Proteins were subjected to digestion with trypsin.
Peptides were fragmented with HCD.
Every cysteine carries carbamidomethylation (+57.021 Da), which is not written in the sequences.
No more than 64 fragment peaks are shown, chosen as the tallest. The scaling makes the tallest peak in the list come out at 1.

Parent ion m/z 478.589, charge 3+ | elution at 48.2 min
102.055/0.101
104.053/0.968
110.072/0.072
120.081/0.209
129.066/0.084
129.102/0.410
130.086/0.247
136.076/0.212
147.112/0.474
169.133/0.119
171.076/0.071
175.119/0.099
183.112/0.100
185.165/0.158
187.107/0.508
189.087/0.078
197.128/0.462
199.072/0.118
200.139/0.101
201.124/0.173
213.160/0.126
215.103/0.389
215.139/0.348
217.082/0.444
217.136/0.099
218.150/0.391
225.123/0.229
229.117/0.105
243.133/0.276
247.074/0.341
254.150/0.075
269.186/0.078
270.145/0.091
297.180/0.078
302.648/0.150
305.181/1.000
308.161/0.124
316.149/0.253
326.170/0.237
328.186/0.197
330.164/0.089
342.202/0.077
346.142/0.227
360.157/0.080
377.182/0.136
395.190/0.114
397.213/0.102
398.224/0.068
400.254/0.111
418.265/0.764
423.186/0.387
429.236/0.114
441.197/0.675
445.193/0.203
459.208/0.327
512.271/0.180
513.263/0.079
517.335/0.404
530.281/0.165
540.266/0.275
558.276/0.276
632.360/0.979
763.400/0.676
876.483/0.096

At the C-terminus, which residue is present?
Lysine (K).

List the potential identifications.
ELTDVLMDVLSAK 99%

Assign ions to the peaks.
- 102.06: a1
- 104.05: Imm-M
- 129.10: y1-H2O
- 130.09: y1-NH3
- 147.11: y1
- 185.17: VL-CO internal
- 187.11: DV-CO internal
- 189.09: TD-CO internal
- 199.07: TD-H2O internal
- 200.14: y2-H2O
- 201.12: y2-NH3
- 213.16: VL internal
- 215.10: DV internal
- 215.14: a2
- 217.08: TD internal
- 218.15: y2
- 225.12: b2-H2O
- 243.13: b2
- 247.07: MD internal
- 305.18: y3
- 316.15: TDV internal
- 326.17: b3-H2O
- 328.19: DVL internal
- 330.16: LTD internal
- 346.14: MDV internal
- 360.16: LMD internal
- 400.25: y4-H2O
- 418.27: y4
- 429.24: LTDV internal
- 441.20: b4-H2O
- 459.21: b4
- 517.34: y5
- 530.28: a5
- 540.27: b5-H2O
- 558.28: b5
- 632.36: y6
- 763.40: y7
- 876.48: y8

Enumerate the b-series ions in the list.
b2, b4 and b5.